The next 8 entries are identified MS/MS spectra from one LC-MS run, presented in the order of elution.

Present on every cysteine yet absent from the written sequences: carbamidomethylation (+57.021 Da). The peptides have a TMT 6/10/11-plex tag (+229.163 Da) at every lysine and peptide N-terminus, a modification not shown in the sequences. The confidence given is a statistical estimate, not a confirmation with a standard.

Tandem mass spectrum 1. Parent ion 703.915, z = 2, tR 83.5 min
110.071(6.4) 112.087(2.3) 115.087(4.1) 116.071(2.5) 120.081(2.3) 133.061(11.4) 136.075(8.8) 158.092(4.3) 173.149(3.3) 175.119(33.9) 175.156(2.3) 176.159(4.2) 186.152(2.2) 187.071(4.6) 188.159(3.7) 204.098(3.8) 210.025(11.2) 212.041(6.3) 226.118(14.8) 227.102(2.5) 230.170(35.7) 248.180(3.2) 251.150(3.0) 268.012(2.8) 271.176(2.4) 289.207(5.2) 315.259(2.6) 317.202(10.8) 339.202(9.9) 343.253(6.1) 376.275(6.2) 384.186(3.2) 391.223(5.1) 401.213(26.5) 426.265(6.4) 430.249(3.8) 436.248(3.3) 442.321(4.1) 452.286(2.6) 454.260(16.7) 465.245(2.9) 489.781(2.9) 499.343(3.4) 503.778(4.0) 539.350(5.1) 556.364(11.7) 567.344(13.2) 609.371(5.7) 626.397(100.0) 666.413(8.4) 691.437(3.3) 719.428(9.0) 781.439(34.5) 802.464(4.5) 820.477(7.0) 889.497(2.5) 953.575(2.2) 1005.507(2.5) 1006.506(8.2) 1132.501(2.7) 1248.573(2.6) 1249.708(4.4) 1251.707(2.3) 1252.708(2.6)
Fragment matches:
mz,ion
175.119,y1
626.397,y5
953.575,y8
317.202,b1
454.260,b2
567.344,b3
666.413,b4
781.439,b5
391.223,b5++
503.778,b7++
158.092,y1-NH3
271.176,y2-NH3
609.371,y5-NH3
436.248,b2-H2O
289.207,a1
426.265,a2
539.350,a3
226.118,int(PQ)
251.150,int(HL)
339.202,int(PQI)
452.286,int(PQIL)
465.245,int(HLVD)
110.071,imm. H
112.087,imm. R-NH3
230.170,cleaved tag
Top hit: SHLVDPQILR
Assignment confidence: 90%
Other possibilities: none

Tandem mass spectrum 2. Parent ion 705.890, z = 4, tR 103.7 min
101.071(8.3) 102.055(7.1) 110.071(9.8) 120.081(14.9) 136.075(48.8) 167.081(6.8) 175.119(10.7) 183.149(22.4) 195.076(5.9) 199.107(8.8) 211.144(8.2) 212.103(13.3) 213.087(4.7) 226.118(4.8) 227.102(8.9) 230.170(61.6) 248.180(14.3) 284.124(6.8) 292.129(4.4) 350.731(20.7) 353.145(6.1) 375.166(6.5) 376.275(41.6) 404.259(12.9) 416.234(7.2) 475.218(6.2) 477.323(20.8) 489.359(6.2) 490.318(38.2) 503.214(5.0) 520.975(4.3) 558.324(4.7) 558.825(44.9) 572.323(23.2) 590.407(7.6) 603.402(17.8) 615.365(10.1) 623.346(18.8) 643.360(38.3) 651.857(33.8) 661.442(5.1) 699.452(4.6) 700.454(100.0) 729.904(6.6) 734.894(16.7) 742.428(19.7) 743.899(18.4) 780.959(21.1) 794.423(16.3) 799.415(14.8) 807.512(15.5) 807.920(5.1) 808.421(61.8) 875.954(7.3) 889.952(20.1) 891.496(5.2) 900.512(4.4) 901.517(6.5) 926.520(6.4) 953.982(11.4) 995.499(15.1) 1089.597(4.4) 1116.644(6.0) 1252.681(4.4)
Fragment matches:
mz,ion
376.275,y1
490.318,y2
603.402,y3
700.454,y4
350.731,y4++
807.512,b3
404.259,b3++
1116.644,b6
558.825,b6++
623.346,b7++
651.857,b8++
743.899,b10++
808.421,b11++
889.952,b12++
953.982,b13++
734.894,b10-H2O++
799.415,b11-H2O++
995.499,b14-H2O++
183.149,int(IP-CO)
211.144,int(IP)
213.087,int(PD)
284.124,int(EGP)
292.129,int(YQ)
101.071,imm. Q
102.055,imm. E
136.075,imm. Y
230.170,cleaved tag
Top hit: GYKPPDEGPSEYQTIPLNK
Assignment confidence: 99%
Other possibilities: none

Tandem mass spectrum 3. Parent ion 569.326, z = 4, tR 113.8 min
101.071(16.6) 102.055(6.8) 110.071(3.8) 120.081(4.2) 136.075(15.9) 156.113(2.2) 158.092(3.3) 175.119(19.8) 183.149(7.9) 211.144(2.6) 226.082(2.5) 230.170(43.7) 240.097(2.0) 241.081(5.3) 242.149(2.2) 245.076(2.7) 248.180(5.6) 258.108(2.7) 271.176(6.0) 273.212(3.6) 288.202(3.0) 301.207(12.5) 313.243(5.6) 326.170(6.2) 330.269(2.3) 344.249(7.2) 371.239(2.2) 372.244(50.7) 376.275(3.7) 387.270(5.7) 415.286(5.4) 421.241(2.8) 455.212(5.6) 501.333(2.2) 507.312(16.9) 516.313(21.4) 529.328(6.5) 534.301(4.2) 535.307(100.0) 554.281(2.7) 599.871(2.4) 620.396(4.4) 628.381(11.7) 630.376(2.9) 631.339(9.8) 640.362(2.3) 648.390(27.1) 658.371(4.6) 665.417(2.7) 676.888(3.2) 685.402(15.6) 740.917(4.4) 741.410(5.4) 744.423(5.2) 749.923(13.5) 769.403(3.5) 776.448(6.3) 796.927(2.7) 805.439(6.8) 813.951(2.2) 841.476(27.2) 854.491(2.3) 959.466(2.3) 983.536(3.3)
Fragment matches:
mz,ion
175.119,y1
288.202,y2
387.270,y3
516.313,y4
631.339,y5
744.423,y6
841.476,y7
421.241,y7++
599.871,y8++
628.381,y9++
685.402,y10++
749.923,y11++
813.951,y12++
301.207,b1
372.244,b2
535.307,b3
648.390,b4
776.448,b5
158.092,y1-NH3
271.176,y2-NH3
676.888,y10-NH3++
740.917,y11-H2O++
741.410,y11-NH3++
805.439,y12-NH3++
630.376,b4-H2O
273.212,a1
344.249,a2
507.312,a3
620.396,a4
183.149,int(PL-CO)
211.144,int(PL)
240.097,int(QE-H2O)
242.149,int(LQ)
245.076,int(DE)
258.108,int(QE)
326.170,int(PLD)
415.286,int(GK)
455.212,int(PLDE)
529.328,int(NGK)
554.281,int(PLDEV)
658.371,int(ENGK)
101.071,imm. Q
102.055,imm. E
136.075,imm. Y
230.170,cleaved tag
Top hit: AAYLQENGKPLDEVLR
Assignment confidence: 99%
Other possibilities: none

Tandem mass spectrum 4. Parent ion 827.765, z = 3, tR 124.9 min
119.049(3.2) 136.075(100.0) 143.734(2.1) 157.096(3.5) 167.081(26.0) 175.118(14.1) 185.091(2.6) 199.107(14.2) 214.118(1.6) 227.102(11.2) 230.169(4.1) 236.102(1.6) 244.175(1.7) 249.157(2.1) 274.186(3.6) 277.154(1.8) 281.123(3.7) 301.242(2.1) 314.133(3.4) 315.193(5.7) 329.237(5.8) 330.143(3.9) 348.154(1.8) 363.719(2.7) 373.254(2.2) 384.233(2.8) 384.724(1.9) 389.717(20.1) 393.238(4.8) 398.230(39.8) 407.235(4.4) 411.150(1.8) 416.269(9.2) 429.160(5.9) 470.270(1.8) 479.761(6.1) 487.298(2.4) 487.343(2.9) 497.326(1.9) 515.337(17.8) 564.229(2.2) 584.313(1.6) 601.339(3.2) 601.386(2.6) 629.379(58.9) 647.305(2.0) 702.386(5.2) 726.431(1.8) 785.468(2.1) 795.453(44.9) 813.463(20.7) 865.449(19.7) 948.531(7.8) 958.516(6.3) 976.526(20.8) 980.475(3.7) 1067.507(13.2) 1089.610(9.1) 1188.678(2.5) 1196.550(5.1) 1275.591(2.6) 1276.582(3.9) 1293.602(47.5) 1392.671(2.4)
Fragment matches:
mz,ion
175.118,y1
274.186,y2
373.254,y3
487.298,y4
601.339,y5
702.386,y6
865.449,y7
980.475,y8
1067.507,y9
1196.550,y10
1293.602,y11
647.305,y11++
1392.671,y12
329.237,b1
416.269,b2
515.337,b3
629.379,b4
726.431,b5
813.463,b6
976.526,b7
1089.610,b8
1188.678,b9
470.270,y4-NH3
584.313,y5-NH3
1275.591,y11-H2O
1276.582,y11-NH3
497.326,b3-H2O
795.453,b6-H2O
958.516,b7-H2O
301.242,a1
487.343,a3
601.386,a4
785.468,a6
948.531,a7
157.096,int(PS-CO)
167.081,int(PS-H2O)
185.091,int(PS)
199.107,int(PE-CO)
214.118,int(VN)
227.102,int(PE)
249.157,int(YL-CO)
277.154,int(YL)
314.133,int(PES)
330.143,int(PSY-H2O)
348.154,int(PSY)
429.160,int(PESD)
136.075,imm. Y
230.169,cleaved tag
Top hit: VSVNPSYLVPESDYTNNVVR
Assignment confidence: 99%
Other possibilities: none

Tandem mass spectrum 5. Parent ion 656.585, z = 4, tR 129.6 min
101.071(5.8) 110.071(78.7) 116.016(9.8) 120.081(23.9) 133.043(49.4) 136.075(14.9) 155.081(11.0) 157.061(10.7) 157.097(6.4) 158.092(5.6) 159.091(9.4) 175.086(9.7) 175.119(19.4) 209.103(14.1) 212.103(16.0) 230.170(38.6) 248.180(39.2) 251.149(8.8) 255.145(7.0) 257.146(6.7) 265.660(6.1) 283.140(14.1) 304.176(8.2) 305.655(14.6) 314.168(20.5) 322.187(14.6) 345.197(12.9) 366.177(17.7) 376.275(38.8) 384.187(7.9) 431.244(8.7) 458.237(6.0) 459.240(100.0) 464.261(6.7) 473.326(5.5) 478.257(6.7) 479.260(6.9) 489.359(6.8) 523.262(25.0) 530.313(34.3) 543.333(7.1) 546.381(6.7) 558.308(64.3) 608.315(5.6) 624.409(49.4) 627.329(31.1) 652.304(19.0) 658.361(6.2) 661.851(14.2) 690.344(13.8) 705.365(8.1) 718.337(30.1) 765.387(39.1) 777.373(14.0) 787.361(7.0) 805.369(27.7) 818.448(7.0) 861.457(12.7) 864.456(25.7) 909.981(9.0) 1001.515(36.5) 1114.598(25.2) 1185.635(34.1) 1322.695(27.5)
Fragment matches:
mz,ion
175.119,y1
322.187,y2
523.262,y5
652.304,y6
765.387,y7
864.456,y8
1001.515,y9
1114.598,y10
1185.635,y11
1322.695,y12
661.851,y12++
479.260,y13+++
861.457,y17++
909.981,y18++
345.197,b1
459.240,b2
558.308,b3
718.337,b4
805.369,b5
158.092,y1-NH3
304.176,y2-H2O
787.361,b5-H2O
431.244,a2
530.313,a3
690.344,a4
777.373,a5
155.081,int(PG)
209.103,int(HA)
212.103,int(PGG)
251.149,int(IH)
283.140,int(PGGA)
384.187,int(PGGAT)
110.071,imm. H
120.081,imm. F
133.043,imm. C(cam)
230.170,cleaved tag
Top hit: DNVCSPGGATIHALHVLESGGFR
Assignment confidence: 99%
Other possibilities: none

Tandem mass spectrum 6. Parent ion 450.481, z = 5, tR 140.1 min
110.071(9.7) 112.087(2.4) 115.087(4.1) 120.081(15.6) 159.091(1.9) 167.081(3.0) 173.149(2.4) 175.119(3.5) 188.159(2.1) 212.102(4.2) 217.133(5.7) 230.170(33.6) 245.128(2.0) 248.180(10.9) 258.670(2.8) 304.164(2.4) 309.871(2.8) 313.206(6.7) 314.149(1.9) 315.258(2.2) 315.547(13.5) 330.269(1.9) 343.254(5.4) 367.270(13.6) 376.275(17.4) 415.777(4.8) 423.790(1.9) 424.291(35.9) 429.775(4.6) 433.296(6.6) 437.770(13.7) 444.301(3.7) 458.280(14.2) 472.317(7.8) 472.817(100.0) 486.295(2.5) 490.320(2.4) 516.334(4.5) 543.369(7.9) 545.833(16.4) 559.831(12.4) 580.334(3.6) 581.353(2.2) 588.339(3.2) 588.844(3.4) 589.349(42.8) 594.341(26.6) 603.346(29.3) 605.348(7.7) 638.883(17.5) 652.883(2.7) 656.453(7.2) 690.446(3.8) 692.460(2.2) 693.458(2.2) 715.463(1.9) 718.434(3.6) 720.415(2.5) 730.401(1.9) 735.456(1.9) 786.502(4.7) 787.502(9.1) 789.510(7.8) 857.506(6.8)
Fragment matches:
mz,ion
376.275,y1
367.270,y2++
424.291,y3++
472.817,y4++
315.547,y4+++
343.254,b1
458.280,b2
605.348,b3
718.434,b4
437.770,b5++
486.295,b6++
559.831,b7++
603.346,b8++
652.883,b9++
415.777,y3-NH3++
857.506,b5-NH3
594.341,b8-H2O++
315.258,a1
212.102,int(PN)
217.133,int(PF-CO)
245.128,int(PF)
112.087,imm. R-NH3
120.081,imm. F
230.170,cleaved tag
Top hit: LDFLRPFSVPNKK
Assignment confidence: 99%
Other possibilities: none

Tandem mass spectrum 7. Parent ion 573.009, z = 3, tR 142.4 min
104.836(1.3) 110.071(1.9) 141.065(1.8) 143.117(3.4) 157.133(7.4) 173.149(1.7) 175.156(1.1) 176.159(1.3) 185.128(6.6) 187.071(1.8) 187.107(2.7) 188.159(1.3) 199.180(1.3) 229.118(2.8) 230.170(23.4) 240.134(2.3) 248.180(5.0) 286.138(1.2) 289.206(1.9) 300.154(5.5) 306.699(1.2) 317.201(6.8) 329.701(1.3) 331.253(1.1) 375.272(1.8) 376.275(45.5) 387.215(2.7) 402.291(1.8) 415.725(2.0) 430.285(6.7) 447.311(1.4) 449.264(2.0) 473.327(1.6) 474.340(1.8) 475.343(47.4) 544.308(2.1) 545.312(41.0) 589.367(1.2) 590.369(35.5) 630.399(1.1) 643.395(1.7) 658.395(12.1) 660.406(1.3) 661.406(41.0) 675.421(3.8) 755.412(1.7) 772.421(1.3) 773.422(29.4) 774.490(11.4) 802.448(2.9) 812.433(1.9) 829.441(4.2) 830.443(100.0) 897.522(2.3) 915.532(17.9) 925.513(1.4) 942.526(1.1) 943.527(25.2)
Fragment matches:
mz,ion
376.275,y1
475.343,y2
590.369,y3
661.406,y4
774.490,y5
317.201,b1
430.285,b2
545.312,b3
658.395,b4
773.422,b5
830.443,b6
943.527,b7
643.395,y4-H2O
755.412,b5-H2O
812.433,b6-H2O
925.513,b7-H2O
289.206,a1
402.291,a2
630.399,a4
802.448,a6
915.532,a7
157.133,int(IA-CO)
185.128,int(IA)
187.071,int(AD)
229.118,int(LD)
286.138,int(LDG)
300.154,int(IAD)
230.170,cleaved tag
Top hit: SLDLDGIIADVK
Assignment confidence: 99%
Other possibilities: none

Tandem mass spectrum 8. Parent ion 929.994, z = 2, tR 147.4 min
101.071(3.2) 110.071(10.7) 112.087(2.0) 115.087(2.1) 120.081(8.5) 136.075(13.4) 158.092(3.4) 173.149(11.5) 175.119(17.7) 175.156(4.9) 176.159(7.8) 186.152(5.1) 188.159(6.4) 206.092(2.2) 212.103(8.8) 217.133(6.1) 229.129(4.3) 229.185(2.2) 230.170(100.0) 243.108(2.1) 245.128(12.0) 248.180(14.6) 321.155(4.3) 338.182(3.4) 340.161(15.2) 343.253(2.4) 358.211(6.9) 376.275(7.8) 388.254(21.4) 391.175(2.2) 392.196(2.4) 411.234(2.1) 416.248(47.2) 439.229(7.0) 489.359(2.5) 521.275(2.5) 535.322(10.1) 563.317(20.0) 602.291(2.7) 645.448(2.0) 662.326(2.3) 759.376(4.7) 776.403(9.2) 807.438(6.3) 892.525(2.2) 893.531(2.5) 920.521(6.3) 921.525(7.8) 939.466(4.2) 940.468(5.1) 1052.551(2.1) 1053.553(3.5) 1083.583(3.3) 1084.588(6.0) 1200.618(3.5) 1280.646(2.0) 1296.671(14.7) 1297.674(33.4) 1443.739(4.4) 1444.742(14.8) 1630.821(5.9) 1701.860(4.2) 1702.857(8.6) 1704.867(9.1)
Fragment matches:
mz,ion
175.119,y1
338.182,y2
776.403,y6
939.466,y7
1052.551,y8
1296.671,y10
1443.739,y11
416.248,b1
563.317,b2
807.438,b4
920.521,b5
1083.583,b6
158.092,y1-NH3
321.155,y2-NH3
662.326,y5-NH3
759.376,y6-NH3
388.254,a1
535.322,a2
892.525,a5
340.161,int(PNQ)
358.211,int(PFL)
392.196,int(FPF)
439.229,int(PNQV)
521.275,int(PFLY)
602.291,int(PNQVY)
101.071,imm. Q
112.087,imm. R-NH3
120.081,imm. F
136.075,imm. Y
230.170,cleaved tag
Top hit: WFPFLYPNQVYR
Assignment confidence: 99%
Other possibilities: none

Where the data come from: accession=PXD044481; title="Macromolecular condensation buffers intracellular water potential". Taxonomy: Mus musculus. Recorded for this sample: material: primary lung fibroblasts; tmt channels: control, hypoosmotic, hyperosmotic, low temperature, high temperature (duplicates) mixed in one run. The proteins underwent trypsin digestion. These are HCD spectra acquired on Q Exactive.